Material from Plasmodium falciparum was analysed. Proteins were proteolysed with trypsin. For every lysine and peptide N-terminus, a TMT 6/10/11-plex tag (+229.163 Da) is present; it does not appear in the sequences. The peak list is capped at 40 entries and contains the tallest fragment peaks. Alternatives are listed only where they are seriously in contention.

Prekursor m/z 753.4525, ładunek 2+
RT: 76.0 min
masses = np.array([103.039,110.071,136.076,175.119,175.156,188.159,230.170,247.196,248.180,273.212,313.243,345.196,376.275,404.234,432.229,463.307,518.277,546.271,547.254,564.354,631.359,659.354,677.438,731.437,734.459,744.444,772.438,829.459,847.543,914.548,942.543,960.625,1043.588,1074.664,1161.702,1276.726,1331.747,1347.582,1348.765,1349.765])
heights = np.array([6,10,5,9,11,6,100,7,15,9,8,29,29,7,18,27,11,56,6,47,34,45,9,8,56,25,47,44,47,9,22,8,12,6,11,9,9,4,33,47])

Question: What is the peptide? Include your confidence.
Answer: DSNILGITSK
ID confidence: 99%

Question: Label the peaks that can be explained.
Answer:
mz,ion
230.170,intact tag
345.196,b1
376.275,y1
404.234,a2
432.229,b2
463.307,y2
518.277,a3
546.271,b3
564.354,y3
631.359,a4
659.354,b4
677.438,y4
734.459,y5
744.444,p-H2O++
772.438,b5
829.459,b6
847.543,y6
914.548,a7
942.543,b7
960.625,y7
1043.588,b8
1074.664,y8
1161.702,y9

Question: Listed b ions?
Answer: b1, b2, b3, b4, b5, b6, b7 and b8.